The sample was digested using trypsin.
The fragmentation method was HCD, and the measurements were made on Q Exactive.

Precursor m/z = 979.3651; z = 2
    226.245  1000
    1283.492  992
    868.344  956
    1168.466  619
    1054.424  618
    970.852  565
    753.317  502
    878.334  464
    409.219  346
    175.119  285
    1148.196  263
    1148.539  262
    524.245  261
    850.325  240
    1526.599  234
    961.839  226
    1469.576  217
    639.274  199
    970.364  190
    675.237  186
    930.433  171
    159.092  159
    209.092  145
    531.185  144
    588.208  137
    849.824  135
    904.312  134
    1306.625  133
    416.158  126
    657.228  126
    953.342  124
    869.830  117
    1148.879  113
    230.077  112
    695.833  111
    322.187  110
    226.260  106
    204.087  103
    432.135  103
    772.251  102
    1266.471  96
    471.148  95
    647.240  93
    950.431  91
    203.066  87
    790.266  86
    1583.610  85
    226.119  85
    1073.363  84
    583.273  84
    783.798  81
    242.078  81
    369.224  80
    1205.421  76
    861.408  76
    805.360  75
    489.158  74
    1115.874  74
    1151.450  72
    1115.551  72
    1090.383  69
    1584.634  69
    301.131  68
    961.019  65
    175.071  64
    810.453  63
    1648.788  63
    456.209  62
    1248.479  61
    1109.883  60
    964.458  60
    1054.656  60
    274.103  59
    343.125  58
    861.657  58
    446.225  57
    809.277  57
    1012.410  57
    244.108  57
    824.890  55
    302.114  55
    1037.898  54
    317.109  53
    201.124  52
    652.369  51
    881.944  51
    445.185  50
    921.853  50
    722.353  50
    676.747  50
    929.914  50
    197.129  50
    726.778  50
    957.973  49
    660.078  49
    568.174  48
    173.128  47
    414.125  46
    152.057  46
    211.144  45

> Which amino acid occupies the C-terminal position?
Residue: arginine (R).

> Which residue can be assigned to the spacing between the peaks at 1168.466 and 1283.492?
Gap: 115.026 | Match: aspartate (D) | Residue mass: 115.027

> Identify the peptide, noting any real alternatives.
DSGN[+0.9840]GGWDNWDNDDSFR (confidence 0.99)

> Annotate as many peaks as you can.
imm W (159.092), a2 (175.071), y1 (175.119), b2 (203.066), DN internal (230.077), b3-18 (242.078), GW internal (244.108), NW internal (301.131), WD internal (302.114), SGN[+0.9840]G internal (317.109), y2 (322.187), y3 (409.219), b5-18 (414.125), WDN internal (416.158), b5 (432.135), b6-18 (471.148), b6 (489.158), y4 (524.245), DNWD internal (531.185), y5 (639.274), a7 (647.240), b7-18 (657.228), b7 (675.237), y11-17^2 (726.778), y6 (753.317), b8-18 (772.251), y13-17^2 (783.798), b8 (790.266), y14^2 (849.824), y7-18 (850.325), y7 (868.344), y15-17^2 (869.830), y15^2 (878.334), b9 (904.312), y16^2 (921.853), parent-18^2 (970.364), parent-17^2 (970.852), y8 (1054.424), b10-17 (1073.363), b10 (1090.383), y9 (1168.466), b11 (1205.421), y10-17 (1266.471), y10 (1283.492), y11 (1469.576), y12 (1526.599), y13 (1583.610)